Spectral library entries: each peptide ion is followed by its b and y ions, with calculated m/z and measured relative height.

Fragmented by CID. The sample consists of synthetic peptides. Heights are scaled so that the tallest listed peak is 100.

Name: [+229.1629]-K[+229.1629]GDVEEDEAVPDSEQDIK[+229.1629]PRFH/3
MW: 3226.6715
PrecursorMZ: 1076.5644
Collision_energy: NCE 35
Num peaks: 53
380.242 17 b3++
429.776 2 b4++
457.282 3 y5++
494.297 9 b5++
513.824 36 y6++
556.299 23 y4
558.819 11 b6++
571.338 5 y7++
587.428 8 b1
616.332 50 b7++
635.367 12 y8++
680.853 50 b8++
699.888 3 y9++
716.372 100 b9++
743.404 81 y10++
759.477 34 b3
765.906 62 b10++
800.918 2 y11++
849.444 88 y12++
858.545 5 b4
871.946 6 b12++
898.978 9 y13++
913.557 19 y5
915.462 3 b13++
934.497 19 y14++
979.983 5 b14++
987.588 12 b5
999.018 45 y15++
1026.641 28 y6
1044.013 12 b15++
1056.532 6 y16++
1101.526 14 b16++
1116.630 9 b6
1121.053 5 y17++
1141.668 8 y7
1158.068 6 b17++
1231.657 52 b7
1235.108 25 y19++
1269.727 8 y8
1321.133 6 y21++
1336.697 41 b18++
1360.700 11 b8
1398.769 3 y9
1431.737 22 b9
1485.801 12 y10
1530.805 47 b10
1536.808 28 b21++
1600.828 2 y11
1697.881 55 y12
1742.885 25 b12
1796.949 2 y13
1958.959 3 b14
1997.029 3 y15

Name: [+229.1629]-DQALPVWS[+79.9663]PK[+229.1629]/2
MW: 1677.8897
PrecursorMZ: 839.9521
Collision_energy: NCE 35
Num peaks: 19
345.197 10 b1
376.276 15 y1
463.241 1 y5++
473.256 100 b2
544.293 14 b3
568.309 2 y7++
640.327 5 y3
657.377 59 b4
667.857 2 y9++
754.430 3 b5
826.406 4 y4
853.498 12 b6
925.475 17 y5
1022.527 22 y6
1039.577 7 b7
1135.611 3 y7
1206.576 2 b8
1303.629 2 b9
1334.707 4 y9

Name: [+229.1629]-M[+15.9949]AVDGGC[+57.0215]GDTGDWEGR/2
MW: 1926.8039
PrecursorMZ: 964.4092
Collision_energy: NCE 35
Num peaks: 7
547.311 47 b3
662.338 35 b4
820.358 65 y7
1108.460 35 b9
1266.529 100 b11
1381.556 41 b12
1551.613 6 y15

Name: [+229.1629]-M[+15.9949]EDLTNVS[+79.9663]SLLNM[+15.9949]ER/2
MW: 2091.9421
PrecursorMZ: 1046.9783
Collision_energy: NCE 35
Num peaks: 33
304.162 2 y2
377.206 9 b1
451.197 8 y3
506.248 16 b2
523.223 3 y8++
565.240 26 y4
572.757 1 y9++
621.275 100 b3
629.779 2 y10++
678.324 25 y5
680.302 4 y11++
734.359 27 b4
736.844 3 y12++
791.408 18 y6
794.358 3 y13++
835.407 21 b5
858.879 58 y14++
878.440 99 y7
949.450 86 b6
1048.518 12 b7
1144.507 11 y9
1215.517 3 b8
1258.550 17 y10
1302.549 2 b9
1359.597 18 y11
1415.633 5 b10
1472.682 45 y12
1528.717 12 b11
1587.708 10 y13
1642.760 3 b12
1716.751 15 y14
1789.795 2 b13
1918.838 8 b14

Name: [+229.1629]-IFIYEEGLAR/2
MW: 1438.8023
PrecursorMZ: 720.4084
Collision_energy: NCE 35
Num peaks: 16
246.156 1 y2
343.254 39 b1
416.262 48 y4
490.323 40 b2
545.304 48 y5
603.407 42 b3
674.347 11 y6
766.470 26 b4
837.410 41 y7
895.513 52 b5
950.494 32 y8
1024.555 40 b6
1081.577 28 b7
1097.563 100 y9
1194.661 17 b8
1265.698 14 b9

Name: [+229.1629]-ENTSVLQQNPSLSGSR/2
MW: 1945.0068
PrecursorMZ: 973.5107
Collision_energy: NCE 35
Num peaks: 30
319.172 3 y3
359.213 19 b1
406.204 15 y4
473.256 19 b2
519.289 7 y5
574.303 23 b3
606.321 8 y6
643.347 24 y12++
661.335 57 b4
686.863 12 y13++
703.373 92 y7
760.404 85 b5
817.416 56 y8
873.488 77 b6
945.475 46 y9
1001.547 51 b7
1073.533 67 y10
1129.605 52 b8
1186.617 100 y11
1243.648 83 b9
1285.686 33 y12
1340.701 2 b10
1372.718 44 y13
1427.733 10 b11
1473.766 23 y14
1540.817 15 b12
1587.808 43 y15
1627.849 7 b13
1684.870 2 b14
1771.902 13 b15

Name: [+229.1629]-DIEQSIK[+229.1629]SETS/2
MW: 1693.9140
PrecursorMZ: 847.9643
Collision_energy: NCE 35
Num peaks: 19
345.197 39 b1
458.281 22 b2
490.777 1 y7++
587.324 43 b3
619.327 3 y9++
636.882 51 b7++
675.869 9 y10++
680.398 36 b8++
715.382 37 b4
744.919 85 b9++
780.430 37 y5
795.443 100 b10++
802.414 39 b5
893.514 12 y6
915.498 16 b6
980.546 28 y7
1108.605 30 y8
1237.647 19 y9
1350.731 18 y10

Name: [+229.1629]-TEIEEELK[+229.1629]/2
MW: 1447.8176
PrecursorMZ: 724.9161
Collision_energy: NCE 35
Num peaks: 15
331.218 18 b1
376.276 38 y1
460.260 68 b2
489.360 64 y2
495.289 2 y6++
573.345 33 b3
618.402 41 y3
702.387 100 b4
747.445 48 y4
831.430 45 b5
876.488 50 y5
960.472 69 b6
989.572 55 y6
1073.556 36 b7
1118.614 25 y7

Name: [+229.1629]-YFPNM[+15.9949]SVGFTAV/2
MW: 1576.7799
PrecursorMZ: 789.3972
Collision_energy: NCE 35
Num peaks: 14
290.171 13 y3
393.234 13 b1
494.261 33 y5
540.302 47 b2
593.329 13 y6
680.361 13 y7
751.398 7 b4
898.433 20 b5
985.465 13 b6
1038.492 20 y10
1084.533 100 b7
1141.555 13 b8
1185.561 7 y11
1288.623 33 b9

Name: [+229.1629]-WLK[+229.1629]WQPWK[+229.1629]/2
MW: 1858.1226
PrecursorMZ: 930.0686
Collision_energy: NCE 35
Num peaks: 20
376.276 24 y1
416.250 11 b1
529.334 8 b2
536.839 2 b4++
562.355 10 y2
600.868 9 b5++
649.395 2 b6++
659.408 100 y3
665.905 7 y6++
722.447 18 y7++
742.434 6 b7++
787.466 9 y4
886.591 43 b3
973.546 25 y5
1072.671 26 b4
1200.729 86 b5
1297.782 1 b6
1330.804 14 y6
1443.888 11 y7
1483.861 10 b7

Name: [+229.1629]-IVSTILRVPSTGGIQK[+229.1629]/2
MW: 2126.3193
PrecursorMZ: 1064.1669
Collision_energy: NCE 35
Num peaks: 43
343.254 12 b1
376.276 26 y1
442.323 9 b2
504.334 13 y2
529.355 9 b3
558.335 1 y9++
604.900 1 b9++
617.418 6 y3
630.402 8 b4
636.385 1 y10++
648.416 1 b10++
674.440 6 y4
692.927 2 y11++
727.451 3 b12++
731.461 16 y5
743.486 23 b5
749.469 3 y12++
755.961 2 b13++
799.993 7 y13++
812.503 4 b14++
832.509 10 y6
843.509 7 y14++
856.570 20 b6
876.533 20 b15++
893.043 12 y15++
919.541 14 y7
1012.672 42 b7
1016.594 100 y8
1111.740 39 b8
1115.662 32 y9
1208.793 7 b9
1271.763 23 y10
1295.825 6 b10
1384.847 17 y11
1396.873 8 b11
1453.894 7 b12
1497.931 6 y12
1510.915 4 b13
1598.979 5 y13
1624.000 17 b14
1686.011 25 y14
1752.058 33 b15
1785.080 25 y15

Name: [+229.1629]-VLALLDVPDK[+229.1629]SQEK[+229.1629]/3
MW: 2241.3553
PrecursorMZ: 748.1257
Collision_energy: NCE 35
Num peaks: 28
329.239 11 b1
376.276 7 y1
442.323 10 b2
505.318 2 y2
513.360 16 b3
539.337 85 y5++
596.851 4 y6++
626.444 17 b4
633.377 3 y3
645.377 34 y7++
694.911 100 y8++
720.409 7 y4
739.528 8 b5
752.425 1 y9++
761.984 2 b10++
805.500 2 b11++
808.967 17 y10++
854.555 62 b6
865.509 15 y11++
869.529 3 b12++
901.027 19 y12++
934.051 5 b13++
953.623 17 b7
957.569 18 y13++
1077.667 2 y5
1165.703 14 b9
1289.747 8 y7
1503.842 1 y9

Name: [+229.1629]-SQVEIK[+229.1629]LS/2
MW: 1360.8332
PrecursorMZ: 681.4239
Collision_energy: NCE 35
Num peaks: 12
317.202 8 b1
445.261 15 b2
523.326 1 y7++
544.329 15 b3
572.361 74 b6++
576.392 18 y3
628.903 100 b7++
689.476 16 y4
786.456 13 b5
818.518 19 y5
917.587 14 y6
1045.646 8 y7